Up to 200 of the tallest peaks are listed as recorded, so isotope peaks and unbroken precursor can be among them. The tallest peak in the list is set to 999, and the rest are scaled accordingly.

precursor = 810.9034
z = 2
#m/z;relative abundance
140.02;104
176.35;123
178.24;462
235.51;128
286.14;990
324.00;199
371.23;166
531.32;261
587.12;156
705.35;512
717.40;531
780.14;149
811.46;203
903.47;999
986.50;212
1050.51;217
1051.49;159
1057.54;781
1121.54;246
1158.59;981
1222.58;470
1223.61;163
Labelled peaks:
531.32 → y5
717.40 → y7
903.47 → y8
1050.51 → y9
1121.54 → y10
1222.58 → y11
286.14 → b3
986.50 → y9-64
1057.54 → y10-64
1158.59 → y11-64
Peptide matches:
1) LGDITAM(ox)WADATLAR | high
Mods: oxidation on M7 | Theoretical neutral mass: 1619.7977 Da | Explained intensity: 69% | Bonds covered: 7 of 14 | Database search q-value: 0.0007 | From protein: UDP-glucose 4-epimerase (LOC113503711, A0A7E5WLG4) | Species: Trichoplusia ni | Measured neutral mass: 1619.792 Da

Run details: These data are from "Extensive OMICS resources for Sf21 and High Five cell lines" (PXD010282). The study's record names Spodoptera frugiperda and Trichoplusia ni. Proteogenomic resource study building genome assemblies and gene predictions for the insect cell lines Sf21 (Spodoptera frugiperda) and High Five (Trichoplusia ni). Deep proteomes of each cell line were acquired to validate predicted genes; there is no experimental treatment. Recorded for this sample: strain: High Five; material: cells; extract: tryptic peptides, high pH reversed-phase prefractionated; method: MaxQuant Andromeda peak list, HCD FTMS. Digested with trypsin. Note that fragments of known charge are reported as if singly charged.